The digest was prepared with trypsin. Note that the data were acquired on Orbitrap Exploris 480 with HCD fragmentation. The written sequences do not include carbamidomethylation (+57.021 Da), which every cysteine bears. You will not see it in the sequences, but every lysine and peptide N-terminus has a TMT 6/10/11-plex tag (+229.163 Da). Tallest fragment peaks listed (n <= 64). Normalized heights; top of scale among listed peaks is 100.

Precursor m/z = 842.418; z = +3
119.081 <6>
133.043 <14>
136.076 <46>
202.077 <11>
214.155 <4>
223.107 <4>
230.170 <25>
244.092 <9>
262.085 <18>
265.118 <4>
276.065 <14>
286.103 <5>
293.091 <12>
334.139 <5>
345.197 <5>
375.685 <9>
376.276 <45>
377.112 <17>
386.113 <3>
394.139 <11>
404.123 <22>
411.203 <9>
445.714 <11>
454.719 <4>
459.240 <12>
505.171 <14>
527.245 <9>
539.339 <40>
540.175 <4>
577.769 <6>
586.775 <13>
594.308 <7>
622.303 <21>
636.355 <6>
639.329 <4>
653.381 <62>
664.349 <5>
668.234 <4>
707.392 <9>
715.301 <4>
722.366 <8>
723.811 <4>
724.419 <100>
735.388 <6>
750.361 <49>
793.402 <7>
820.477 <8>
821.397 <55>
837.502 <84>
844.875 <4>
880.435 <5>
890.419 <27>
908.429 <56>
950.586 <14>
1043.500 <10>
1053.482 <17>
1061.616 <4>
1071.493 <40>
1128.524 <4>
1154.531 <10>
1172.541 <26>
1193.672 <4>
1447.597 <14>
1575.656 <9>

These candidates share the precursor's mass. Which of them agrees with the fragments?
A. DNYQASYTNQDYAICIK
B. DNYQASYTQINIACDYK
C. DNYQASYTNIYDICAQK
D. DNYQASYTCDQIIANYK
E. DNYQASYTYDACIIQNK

D, sequence DNYQASYTCDQIIANYK.

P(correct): 0.99
Fragment annotation:
- imm. C(cam), 133.043
- imm. Y, 136.076
- whole tag, 230.170
- internal-DQ, 244.092
- internal-TC, 262.085
- internal-YT, 265.118
- internal-CD, 276.065
- b1, 345.197
- y1, 376.276
- internal-TCD, 377.112
- internal-CDQ, 404.123
- b2, 459.240
- internal-TCDQ, 505.171
- y2, 539.339
- internal-YTCD, 540.175
- a3, 594.308
- b3, 622.303
- y3-17, 636.355
- y3, 653.381
- y4-17, 707.392
- a4, 722.366
- y4, 724.419
- b4, 750.361
- a5, 793.402
- y5-17, 820.477
- b5, 821.397
- y5, 837.502
- a6, 880.435
- b6-18, 890.419
- b6, 908.429
- y6, 950.586
- a7, 1043.500
- b7-18, 1053.482
- y7-17, 1061.616
- b7, 1071.493
- b8-18, 1154.531
- b8, 1172.541
- y8, 1193.672
- b10, 1447.597
- b11, 1575.656